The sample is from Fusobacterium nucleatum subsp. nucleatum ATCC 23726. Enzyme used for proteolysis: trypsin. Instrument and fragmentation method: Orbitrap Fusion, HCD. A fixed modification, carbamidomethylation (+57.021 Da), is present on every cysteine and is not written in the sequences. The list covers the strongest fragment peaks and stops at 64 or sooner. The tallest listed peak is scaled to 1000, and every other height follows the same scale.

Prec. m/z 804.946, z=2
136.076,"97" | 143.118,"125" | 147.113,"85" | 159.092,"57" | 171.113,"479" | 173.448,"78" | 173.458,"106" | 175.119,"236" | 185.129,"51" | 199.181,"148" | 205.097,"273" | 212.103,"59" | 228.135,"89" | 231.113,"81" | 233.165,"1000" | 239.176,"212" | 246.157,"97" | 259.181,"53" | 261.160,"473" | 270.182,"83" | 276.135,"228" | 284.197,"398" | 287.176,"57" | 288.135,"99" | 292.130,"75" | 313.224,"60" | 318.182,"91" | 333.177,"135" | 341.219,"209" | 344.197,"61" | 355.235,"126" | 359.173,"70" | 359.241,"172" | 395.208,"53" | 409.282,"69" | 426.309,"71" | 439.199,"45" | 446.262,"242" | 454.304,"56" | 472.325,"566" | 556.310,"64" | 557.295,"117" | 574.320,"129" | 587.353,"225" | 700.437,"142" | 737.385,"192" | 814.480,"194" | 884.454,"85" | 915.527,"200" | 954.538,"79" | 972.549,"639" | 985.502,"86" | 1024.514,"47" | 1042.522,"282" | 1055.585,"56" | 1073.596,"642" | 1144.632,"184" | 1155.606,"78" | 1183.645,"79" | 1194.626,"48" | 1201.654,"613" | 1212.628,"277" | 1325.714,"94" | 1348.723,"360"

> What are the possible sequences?
FLFGATGTNLDILAR - probable

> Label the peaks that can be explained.
175.119 → y1
185.129 → int(LA)
205.097 → int(FG)
228.135 → int(NL)
233.165 → a2
246.157 → y2
261.160 → b2
276.135 → int(FGA)
318.182 → int(LFG)
359.241 → y3
472.325 → y4
587.353 → y5
700.437 → y6
814.480 → y7
915.527 → y8
954.538 → y9-18
972.549 → y9
1055.585 → y10-18
1073.596 → y10
1144.632 → y11
1183.645 → y12-18
1201.654 → y12
1348.723 → y13
Another precursor seems to contribute: VAIIGLGTFYQLGEK, charge 2, m/z 804.95; its peaks: y1 147.113, b2 171.113, b3 284.197, y3 333.177, y4 446.262, b5 454.304, y5 574.320, y6 737.385, y7 884.454, y8 985.502, y9 1042.522, y10 1155.606, y11 1212.628, y12 1325.714